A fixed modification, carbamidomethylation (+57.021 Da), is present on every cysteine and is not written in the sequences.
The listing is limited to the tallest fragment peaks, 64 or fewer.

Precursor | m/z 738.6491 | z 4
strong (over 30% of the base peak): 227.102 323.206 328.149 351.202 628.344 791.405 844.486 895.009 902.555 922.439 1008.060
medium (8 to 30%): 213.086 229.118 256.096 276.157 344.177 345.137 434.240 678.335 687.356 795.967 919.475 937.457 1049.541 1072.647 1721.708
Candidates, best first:
* GESALEPGPVPETPAGGPVHAVTVVTLLEK 90%
Formula: C132H215N33O43 | Precursor mass error: +0.7 ppm | Explained intensity: 49% | Source protein: Caveolae-associated protein 3 (Cavin3, Q91VJ2) | Protein positions: 2-31 | Taxon: Mus musculus | Precursor neutral mass: 2950.567 Da | Order not shown by the fragments: G1-A4, L5-V10, P11-E12, A15-H20, A21-V22, T23-L28, E29-K30
Assignments: b3-H2O 256.096 | y2 276.157 | internal PET 328.149 | b4 345.137 | internal PGPV 351.202 | y16²⁺ 795.967 | y17²⁺ 844.486 | y18²⁺ 895.009 | y8 902.555 | b10 937.457 | y20²⁺ 1008.060 | y10 1072.647

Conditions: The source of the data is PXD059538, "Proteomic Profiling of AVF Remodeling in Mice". Organism(s): Mus musculus. Proteins were digested with trypsin. Mass spectrometer: Q Exactive HF.